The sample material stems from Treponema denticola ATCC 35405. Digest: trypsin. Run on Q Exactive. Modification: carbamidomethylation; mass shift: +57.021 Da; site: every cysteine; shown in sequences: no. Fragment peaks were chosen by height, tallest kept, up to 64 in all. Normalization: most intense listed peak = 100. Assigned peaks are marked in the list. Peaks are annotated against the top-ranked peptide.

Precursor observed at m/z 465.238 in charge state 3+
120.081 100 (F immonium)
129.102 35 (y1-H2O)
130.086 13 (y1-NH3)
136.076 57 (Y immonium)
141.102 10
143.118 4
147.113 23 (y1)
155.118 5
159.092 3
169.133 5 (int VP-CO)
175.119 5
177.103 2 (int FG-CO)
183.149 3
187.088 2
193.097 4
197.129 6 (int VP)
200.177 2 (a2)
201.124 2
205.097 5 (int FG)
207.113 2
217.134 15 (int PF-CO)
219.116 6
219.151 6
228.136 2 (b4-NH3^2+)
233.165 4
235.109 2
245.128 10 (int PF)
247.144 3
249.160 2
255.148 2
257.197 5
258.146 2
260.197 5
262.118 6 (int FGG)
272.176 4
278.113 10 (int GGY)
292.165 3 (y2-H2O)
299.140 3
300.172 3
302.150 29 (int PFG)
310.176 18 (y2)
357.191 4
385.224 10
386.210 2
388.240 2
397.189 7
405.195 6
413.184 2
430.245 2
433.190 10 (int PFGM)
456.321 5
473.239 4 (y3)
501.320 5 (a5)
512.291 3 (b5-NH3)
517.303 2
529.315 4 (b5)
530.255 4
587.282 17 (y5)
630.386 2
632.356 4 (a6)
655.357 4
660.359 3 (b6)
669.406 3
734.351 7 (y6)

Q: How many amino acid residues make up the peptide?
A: 12 amino acid residues.

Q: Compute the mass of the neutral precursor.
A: 1392.692 Da, which is the difference m/z − 1.00728 multiplied by 3.

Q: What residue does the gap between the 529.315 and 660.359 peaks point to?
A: Here the gap is 131.044, a match for methionine (M) with its residue mass of 131.040.

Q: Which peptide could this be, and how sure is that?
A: KVPFGMFGGYYK, almost certain

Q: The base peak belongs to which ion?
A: The peak at m/z 120.081 is F immonium: the immonium ion of phenylalanine.

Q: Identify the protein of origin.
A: AMP-binding protein (TDE_0040, Q73RP5), residues 401 to 412.